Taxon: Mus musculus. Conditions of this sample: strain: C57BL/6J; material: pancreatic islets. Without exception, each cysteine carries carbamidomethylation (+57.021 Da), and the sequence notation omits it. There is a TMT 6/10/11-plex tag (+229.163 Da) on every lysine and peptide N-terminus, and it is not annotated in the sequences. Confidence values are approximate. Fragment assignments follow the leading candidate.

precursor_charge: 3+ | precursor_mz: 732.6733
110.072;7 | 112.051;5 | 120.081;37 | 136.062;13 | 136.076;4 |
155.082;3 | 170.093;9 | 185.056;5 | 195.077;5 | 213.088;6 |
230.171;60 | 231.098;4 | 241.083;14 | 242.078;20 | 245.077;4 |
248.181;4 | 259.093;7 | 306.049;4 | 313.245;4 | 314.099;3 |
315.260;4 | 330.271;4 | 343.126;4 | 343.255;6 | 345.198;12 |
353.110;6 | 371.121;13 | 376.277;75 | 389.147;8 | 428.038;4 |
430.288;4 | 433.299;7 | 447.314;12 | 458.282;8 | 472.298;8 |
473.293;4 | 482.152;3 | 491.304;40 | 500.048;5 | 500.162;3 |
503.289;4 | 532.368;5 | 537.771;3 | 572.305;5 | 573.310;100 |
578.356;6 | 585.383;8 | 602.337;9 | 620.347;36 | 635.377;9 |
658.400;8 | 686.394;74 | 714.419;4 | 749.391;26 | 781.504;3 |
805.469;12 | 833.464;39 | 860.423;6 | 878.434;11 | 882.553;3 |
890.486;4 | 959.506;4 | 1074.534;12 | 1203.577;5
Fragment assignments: no ion series assigned
First choice: unknown